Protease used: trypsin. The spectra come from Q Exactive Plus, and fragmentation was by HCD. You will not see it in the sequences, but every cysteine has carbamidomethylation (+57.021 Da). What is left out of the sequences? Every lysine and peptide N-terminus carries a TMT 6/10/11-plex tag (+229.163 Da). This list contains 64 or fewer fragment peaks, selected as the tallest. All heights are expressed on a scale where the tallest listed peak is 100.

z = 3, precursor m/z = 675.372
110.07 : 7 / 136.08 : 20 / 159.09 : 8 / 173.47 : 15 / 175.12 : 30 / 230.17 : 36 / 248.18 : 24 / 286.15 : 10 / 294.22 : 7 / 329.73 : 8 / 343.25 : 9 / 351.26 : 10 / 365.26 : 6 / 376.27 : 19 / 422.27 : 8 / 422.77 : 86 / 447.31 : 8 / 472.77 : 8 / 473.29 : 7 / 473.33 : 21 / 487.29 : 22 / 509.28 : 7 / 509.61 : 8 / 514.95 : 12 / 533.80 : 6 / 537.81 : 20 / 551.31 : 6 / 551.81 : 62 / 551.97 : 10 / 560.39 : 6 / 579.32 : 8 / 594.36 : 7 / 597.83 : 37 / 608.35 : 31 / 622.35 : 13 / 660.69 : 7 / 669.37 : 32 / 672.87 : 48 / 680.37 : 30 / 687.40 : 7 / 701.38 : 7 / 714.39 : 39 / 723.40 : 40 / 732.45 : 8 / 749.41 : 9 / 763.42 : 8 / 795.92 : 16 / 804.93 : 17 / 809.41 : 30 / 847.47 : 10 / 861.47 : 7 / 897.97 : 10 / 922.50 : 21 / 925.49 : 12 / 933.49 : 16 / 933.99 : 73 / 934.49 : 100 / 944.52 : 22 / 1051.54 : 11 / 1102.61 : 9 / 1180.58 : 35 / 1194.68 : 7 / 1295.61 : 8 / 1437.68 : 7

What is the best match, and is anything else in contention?
- KAADEEIETYIQR - 99%

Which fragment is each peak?
422.77 b4²⁺
551.81 b6²⁺
672.87 b8²⁺
723.40 b9²⁺
714.39 b9-H2O²⁺
230.17 whole tag
1180.58 y9
669.37 precursor-H2O³⁺
608.35 b7²⁺
680.37 y5
809.41 y6
175.12 y1
487.29 b5²⁺
922.50 y7
136.08 imm Y
804.93 b10²⁺
795.92 b10-H2O²⁺
1051.54 y8
286.15 y2-NH3
1102.61 b6
579.32 y4
1295.61 y10
329.73 b2²⁺
294.22 b1²⁺
1437.68 y12
861.47 b11²⁺
365.26 b3²⁺

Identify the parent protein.
Putative cap-binding protein (CTHT_0061970, G0SE05, Chaetomium thermophilum), residues 559 to 571.

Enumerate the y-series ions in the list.
y1, y4, y5, y6, y7, y8, y9, y10 and y12.

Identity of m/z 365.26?
Peak m/z 365.26 -> b3²⁺: the first 3 residues (KAA), charge 2+.